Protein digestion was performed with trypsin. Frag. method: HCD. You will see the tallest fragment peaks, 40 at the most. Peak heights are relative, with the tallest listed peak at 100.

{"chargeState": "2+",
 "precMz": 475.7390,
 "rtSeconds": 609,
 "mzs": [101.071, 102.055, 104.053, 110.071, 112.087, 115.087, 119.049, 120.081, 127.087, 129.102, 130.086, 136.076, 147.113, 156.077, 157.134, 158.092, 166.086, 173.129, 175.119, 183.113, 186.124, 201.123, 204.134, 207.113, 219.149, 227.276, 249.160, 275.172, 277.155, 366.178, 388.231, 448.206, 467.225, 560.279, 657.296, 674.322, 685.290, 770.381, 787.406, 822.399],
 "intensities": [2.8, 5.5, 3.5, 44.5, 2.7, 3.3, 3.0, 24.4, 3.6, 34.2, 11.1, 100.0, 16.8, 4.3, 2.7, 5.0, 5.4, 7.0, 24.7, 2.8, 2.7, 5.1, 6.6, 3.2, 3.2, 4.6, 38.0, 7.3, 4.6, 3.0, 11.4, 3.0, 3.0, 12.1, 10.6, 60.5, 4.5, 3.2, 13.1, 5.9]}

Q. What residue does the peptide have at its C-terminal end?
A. R, that is, arginine.

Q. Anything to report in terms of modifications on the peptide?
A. No, none to report.

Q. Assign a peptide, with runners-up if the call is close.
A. {"YLNGDNVR": "confident, 99%"}

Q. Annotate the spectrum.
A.
imm(R-NH3) 112.087
imm(Y) 136.076
y1-NH3 158.092
y1 175.119
a2 249.160
b2 277.155
y3 388.231
precursor-NH3^2 467.225
y5 560.279
y6-NH3 657.296
y6 674.322
y7-NH3 770.381
y7 787.406

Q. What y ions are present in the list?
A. y1, y3, y5, y6 and y7.

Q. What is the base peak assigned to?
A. The peak at m/z 136.076 belongs to imm(Y), i.e. the immonium ion of tyrosine.

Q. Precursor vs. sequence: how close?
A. The theoretical m/z is 475.7381, which gives an error of +1.8 ppm.